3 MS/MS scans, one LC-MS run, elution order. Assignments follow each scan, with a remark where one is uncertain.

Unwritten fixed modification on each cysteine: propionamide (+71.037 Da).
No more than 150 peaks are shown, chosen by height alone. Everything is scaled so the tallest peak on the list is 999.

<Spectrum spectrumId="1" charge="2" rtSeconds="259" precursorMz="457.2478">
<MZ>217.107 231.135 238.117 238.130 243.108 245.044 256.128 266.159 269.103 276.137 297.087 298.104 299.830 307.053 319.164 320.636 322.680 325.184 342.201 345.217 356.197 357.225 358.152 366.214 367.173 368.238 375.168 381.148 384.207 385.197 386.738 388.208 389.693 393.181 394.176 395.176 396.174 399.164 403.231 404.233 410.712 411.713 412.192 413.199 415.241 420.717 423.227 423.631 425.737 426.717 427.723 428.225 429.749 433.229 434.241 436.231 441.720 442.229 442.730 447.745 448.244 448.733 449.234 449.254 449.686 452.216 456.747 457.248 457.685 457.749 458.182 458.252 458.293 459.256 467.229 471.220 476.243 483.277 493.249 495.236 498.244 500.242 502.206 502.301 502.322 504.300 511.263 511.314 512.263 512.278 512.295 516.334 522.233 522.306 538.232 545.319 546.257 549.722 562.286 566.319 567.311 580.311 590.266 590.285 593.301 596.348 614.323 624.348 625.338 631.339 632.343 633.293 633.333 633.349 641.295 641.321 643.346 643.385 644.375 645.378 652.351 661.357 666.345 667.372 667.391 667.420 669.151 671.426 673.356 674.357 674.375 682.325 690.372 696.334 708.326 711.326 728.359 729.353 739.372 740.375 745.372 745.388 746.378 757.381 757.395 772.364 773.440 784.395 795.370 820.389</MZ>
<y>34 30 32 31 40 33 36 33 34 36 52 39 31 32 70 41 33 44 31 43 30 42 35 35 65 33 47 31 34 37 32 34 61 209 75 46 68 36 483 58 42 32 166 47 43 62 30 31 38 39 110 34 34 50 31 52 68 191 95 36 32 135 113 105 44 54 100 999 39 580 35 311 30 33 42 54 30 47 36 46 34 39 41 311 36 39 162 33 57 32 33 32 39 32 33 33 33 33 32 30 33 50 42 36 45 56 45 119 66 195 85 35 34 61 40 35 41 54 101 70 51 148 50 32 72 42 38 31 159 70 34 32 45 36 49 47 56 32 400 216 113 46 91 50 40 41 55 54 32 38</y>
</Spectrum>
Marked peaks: no assignments
Possible identities: no peptide assigned

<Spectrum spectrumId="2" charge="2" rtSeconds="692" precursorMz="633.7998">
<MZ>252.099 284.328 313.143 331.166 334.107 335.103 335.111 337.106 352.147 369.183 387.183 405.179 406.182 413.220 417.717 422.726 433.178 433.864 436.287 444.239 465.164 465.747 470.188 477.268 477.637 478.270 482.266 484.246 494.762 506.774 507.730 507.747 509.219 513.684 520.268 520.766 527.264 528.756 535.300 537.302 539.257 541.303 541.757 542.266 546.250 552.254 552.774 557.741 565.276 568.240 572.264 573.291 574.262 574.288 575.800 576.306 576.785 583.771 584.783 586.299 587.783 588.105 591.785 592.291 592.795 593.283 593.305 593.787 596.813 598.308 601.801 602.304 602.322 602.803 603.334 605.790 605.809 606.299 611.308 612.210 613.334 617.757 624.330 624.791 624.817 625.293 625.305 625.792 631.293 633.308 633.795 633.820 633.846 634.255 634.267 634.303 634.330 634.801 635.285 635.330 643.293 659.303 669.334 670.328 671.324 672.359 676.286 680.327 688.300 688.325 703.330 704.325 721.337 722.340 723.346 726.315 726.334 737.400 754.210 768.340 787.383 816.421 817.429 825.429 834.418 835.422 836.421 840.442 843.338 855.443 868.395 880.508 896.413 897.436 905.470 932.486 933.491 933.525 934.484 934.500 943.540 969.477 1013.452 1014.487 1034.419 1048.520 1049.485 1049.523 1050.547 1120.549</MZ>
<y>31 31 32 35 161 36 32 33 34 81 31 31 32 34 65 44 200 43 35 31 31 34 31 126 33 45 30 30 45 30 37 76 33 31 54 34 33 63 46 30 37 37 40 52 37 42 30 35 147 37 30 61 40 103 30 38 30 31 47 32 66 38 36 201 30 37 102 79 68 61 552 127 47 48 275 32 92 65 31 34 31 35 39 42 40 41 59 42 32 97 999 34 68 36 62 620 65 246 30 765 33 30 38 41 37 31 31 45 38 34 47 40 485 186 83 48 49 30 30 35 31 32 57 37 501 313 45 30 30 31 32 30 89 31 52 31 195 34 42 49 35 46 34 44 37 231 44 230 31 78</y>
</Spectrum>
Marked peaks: no assignments
Possible identities: unassigned

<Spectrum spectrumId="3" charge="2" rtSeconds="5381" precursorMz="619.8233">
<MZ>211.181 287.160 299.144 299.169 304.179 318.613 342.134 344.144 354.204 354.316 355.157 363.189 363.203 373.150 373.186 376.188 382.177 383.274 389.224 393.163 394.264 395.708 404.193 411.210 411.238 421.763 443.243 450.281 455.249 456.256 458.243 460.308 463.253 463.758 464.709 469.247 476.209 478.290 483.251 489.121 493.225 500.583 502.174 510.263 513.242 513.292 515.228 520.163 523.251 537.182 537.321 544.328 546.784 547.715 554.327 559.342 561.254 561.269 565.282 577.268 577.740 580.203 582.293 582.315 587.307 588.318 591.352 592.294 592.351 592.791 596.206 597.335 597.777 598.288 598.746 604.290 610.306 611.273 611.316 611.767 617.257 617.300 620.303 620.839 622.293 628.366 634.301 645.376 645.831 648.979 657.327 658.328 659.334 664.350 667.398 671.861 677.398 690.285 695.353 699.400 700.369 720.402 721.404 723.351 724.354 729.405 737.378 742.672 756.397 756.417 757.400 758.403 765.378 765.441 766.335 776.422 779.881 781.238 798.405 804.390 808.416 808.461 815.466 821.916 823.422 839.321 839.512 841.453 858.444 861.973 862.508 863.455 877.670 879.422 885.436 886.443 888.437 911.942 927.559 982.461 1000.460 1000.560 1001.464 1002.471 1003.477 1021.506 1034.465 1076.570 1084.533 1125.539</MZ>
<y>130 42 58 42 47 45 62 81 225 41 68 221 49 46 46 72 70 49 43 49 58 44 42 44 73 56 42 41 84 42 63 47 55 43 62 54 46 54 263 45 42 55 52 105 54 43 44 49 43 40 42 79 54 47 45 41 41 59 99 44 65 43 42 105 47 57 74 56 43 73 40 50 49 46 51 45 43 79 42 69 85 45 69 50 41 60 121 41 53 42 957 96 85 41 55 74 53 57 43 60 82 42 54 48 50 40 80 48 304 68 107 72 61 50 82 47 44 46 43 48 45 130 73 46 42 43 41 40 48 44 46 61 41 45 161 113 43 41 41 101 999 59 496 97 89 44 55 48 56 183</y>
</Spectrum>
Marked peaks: no assignments
Possible identities: no confident match

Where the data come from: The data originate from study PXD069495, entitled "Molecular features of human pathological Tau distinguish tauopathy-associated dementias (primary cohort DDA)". The biological material was derived from Homo sapiens. Sample details: material: cerebral cortex; clinical group: chronic traumatic encephalopathy; extract: sarkosyl-insoluble fraction. Enzymatic digestion was performed using trypsin. Mass spectrometer: timsTOF Pro.